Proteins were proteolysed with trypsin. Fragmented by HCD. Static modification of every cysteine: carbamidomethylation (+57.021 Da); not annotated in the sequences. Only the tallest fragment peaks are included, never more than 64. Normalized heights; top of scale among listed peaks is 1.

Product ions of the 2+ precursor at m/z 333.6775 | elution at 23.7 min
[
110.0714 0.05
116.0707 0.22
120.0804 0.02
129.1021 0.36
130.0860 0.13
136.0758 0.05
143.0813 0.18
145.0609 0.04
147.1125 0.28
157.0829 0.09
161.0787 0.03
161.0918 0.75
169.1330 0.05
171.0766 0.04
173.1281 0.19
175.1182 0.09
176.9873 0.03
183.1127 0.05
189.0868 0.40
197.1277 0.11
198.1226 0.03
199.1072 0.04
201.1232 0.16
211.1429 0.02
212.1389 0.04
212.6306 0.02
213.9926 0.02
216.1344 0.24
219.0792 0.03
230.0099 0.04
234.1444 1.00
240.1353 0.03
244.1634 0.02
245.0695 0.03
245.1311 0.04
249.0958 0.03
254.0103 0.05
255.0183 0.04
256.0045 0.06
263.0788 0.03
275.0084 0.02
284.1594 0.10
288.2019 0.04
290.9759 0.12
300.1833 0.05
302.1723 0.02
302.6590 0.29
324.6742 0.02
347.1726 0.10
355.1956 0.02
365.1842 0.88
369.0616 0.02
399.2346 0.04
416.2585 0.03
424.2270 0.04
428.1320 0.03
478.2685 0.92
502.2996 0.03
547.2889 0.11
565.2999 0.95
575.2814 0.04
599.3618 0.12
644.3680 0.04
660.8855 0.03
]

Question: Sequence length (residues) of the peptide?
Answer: Length: 6 residues.

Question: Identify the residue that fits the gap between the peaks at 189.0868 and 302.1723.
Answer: Gap: 113.0855 | Match: leucine or isoleucine (L/I) | Residue mass: 113.0841

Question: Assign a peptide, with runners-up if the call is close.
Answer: TSIMSK
Chance of being right: 0.99

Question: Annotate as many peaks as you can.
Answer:
- 234.1444: y2
- 565.2999: y5
- 478.2685: y4
- 365.1842: y3
- 161.0918: a2
- 189.0868: b2
- 129.1021: y1-18
- 147.1125: y1
- 216.1344: y2-18
- 173.1281: int SI-28
- 201.1232: int SI
- 130.0860: y1-17
- 547.2889: y5-18
- 284.1594: b3-18
- 347.1726: y3-18
- 183.1127: int SI-18
- 171.0766: b2-18
- 245.1311: int IM
- 219.0792: int MS
- 302.1723: b3
- 324.6742: precursor-18^2+

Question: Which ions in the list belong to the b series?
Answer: b2 and b3.